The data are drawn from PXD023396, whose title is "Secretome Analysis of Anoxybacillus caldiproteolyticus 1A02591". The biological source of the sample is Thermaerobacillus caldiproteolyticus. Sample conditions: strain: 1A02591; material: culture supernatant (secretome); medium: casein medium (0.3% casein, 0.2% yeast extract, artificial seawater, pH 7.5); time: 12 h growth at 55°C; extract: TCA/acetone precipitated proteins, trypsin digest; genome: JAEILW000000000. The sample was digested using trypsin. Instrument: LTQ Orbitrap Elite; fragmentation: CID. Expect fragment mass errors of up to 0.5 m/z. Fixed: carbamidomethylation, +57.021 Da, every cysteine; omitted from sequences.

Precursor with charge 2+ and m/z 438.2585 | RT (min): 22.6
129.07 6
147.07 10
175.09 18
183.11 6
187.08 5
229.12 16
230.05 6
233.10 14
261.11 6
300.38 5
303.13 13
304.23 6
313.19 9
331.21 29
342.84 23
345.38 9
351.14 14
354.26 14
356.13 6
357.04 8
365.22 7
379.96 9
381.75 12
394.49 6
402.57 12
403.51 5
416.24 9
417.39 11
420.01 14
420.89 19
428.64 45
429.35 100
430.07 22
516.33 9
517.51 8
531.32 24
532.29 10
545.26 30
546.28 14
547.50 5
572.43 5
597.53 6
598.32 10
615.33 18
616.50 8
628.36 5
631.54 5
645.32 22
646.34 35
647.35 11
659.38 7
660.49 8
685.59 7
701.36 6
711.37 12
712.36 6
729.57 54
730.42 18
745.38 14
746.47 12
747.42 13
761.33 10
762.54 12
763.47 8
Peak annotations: y1 +K = 147.07, y3 +PT = 345.38, y5 +RN = 615.33, y6 +F = 762.54, y6++ = 381.75, b2 +IF = 261.11, b3 +R = 417.39, b4 +N = 531.32, b5 +P = 628.36, b6 +T = 729.57, y1-H2O = 129.07, y5-NH3 = 598.32, y6-NH3 = 745.38, b6-H2O = 711.37, a2 = 233.10, parent-H2O++ = 429.35, b4 isotope = 532.29, y5 isotope = 616.50, b6 isotope = 730.42
Interpretation: IFRNPTK (99%)
PTMs: none; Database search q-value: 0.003; Protein: long-chain-alcohol dehydrogenase (HNR31_002379, A0A7W0C0N7); Residues whose order the peaks leave open: none